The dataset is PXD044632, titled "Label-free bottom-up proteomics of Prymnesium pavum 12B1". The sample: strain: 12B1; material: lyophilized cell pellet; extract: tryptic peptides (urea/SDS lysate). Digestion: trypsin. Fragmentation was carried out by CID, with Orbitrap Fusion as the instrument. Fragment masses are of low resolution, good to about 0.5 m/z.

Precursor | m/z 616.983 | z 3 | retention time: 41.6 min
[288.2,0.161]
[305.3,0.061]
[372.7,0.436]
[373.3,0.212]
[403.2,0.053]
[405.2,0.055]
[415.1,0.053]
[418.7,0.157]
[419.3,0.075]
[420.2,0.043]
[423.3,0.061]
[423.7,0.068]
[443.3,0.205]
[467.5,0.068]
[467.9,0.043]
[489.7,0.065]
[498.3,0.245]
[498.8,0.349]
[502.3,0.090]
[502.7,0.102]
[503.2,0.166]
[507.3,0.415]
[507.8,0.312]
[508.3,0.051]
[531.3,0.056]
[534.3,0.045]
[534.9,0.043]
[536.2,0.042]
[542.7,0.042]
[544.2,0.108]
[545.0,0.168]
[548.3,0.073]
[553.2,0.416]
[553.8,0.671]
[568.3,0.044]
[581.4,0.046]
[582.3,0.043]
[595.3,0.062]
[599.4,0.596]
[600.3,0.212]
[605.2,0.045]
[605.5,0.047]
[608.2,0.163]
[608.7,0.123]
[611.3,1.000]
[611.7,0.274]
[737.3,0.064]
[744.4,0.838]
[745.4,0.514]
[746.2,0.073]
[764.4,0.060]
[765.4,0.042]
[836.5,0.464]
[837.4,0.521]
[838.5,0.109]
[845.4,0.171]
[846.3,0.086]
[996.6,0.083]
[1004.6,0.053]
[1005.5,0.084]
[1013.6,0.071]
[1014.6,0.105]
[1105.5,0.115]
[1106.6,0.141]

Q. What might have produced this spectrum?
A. VGEIHASAAPATPVQDSAK (0.99)

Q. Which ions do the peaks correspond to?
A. y3-NH3 288.2; y3 305.3; y7^2 372.7; y4-NH3 403.2; b9^2 418.7; y8^2 423.3; b10^2 467.5; y10-H2O^2 498.3; b11^2 503.2; y10^2 507.3; y5-NH3 531.3; y11^2 542.7; y5 548.3; b12^2 553.2; prec-H2O^3 611.3; y7 744.4; y7 isotope 745.4; b9 836.5; y8 845.4; y8 isotope 846.3; y10-NH3 996.6; b11 1004.6; y10 1013.6; b12 1105.5

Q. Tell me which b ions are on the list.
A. b9, b10, b11 and b12.

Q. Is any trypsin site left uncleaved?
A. Missed sites: 0.

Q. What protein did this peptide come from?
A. AAA+ ATPase domain-containing protein (AB1Y20_002245, A0AB34JAK7), residues 13 to 31.